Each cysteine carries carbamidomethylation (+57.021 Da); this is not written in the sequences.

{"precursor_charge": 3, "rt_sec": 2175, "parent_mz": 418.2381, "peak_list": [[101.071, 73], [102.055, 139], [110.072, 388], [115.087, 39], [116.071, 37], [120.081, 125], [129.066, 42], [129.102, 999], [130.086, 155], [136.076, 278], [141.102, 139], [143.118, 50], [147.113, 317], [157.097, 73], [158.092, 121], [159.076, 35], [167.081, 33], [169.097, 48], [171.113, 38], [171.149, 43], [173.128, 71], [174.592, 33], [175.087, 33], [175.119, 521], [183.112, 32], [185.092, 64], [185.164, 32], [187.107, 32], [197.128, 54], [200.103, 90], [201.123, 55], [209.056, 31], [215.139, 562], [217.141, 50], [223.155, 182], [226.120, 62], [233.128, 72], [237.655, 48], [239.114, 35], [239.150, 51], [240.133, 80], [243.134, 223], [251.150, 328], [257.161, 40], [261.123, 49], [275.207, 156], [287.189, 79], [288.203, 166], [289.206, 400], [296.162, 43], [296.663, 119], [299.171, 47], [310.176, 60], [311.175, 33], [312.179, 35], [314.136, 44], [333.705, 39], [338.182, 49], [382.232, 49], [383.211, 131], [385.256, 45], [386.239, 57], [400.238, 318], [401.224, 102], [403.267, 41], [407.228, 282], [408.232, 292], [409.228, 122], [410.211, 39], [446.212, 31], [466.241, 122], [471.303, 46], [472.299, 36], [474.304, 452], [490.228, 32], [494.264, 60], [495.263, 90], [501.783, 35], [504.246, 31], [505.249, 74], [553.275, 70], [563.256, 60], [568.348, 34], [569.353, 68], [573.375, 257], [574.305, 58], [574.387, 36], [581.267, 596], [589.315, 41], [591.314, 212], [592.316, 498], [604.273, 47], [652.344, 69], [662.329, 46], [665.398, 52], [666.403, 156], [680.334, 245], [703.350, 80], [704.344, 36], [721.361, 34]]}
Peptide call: HLSAGDVVAQKK
ID confidence: 0.99
Calculated mass: 1251.6935 Da; Error: -0.8 ppm; Intensity explained: 39%; Cleavages seen: 9 of 11; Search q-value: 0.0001; From protein: Polypeptide N-acetylgalactosaminyltransferase 10 (Galnt10, Q6P9S7); Protein positions: 414-425; Species: Mus musculus
What each peak is:
| m/z | ion |
|---|---|
| 101.071 | immonium Q |
| 110.072 | immonium H |
| 129.102 | y1-H2O |
| 130.086 | y1-NH3 |
| 147.113 | y1 |
| 223.155 | a2 |
| 237.655 | y4²⁺ |
| 251.150 | b2 |
| 275.207 | y2 |
| 287.189 | y5²⁺ |
| 299.171 | int. VAQ |
| 338.182 | b3 |
| 385.256 | y3-H2O |
| 386.239 | y3-NH3 |
| 403.267 | y3 |
| 466.241 | b5 |
| 474.304 | y4 |
| 501.783 | y10²⁺ |
| 553.275 | a6 |
| 563.256 | b6-H2O |
| 573.375 | y5 |
| 581.267 | b6 |
| 652.344 | a7 |
| 662.329 | b7-H2O |
| 680.334 | b7 |

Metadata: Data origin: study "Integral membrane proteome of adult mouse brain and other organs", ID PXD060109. Species: Mus musculus. Recorded for this sample: genotype: wild type; material: intestine; extract: integral membrane fraction (carbonate-extracted); time: adult. Digestion of the proteins employed trypsin.